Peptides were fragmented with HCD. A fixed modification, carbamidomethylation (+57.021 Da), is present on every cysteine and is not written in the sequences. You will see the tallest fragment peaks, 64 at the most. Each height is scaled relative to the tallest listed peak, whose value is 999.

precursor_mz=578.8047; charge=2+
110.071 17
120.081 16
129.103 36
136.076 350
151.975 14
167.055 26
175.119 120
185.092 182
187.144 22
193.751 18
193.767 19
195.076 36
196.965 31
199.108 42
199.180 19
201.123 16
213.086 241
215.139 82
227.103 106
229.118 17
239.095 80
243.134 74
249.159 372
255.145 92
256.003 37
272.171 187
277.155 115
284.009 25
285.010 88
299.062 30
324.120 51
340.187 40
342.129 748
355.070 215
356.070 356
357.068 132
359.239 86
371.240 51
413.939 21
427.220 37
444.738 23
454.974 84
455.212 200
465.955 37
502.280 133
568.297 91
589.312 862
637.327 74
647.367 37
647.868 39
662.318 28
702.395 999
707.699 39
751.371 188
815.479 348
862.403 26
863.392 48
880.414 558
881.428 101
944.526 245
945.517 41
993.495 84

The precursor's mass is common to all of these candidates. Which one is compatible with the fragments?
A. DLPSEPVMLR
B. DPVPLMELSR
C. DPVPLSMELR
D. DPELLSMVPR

The peptide is DPELLSMVPR (D). Ion matches (b and y): 2 for A, 3 for B, 3 for C and 12 for D.

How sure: 99%
Matched peaks:
mz,ion
702.395,y_6
589.312,y_5
342.129,b_3
815.479,y_7
944.526,y_8
213.086,b_2
455.212,b_4
272.171,y_2
185.092,a_2
502.280,y_4
175.119,y_1
227.103,int(PE)
255.145,y_2-NH3
568.297,b_5
215.139,int(EL-CO)
243.134,int(EL)
371.240,y_3
324.120,b_3-H2O
199.108,int(PE-CO)
340.187,int(PEL)
427.220,a_4
195.076,b_2-H2O
201.123,int(LS)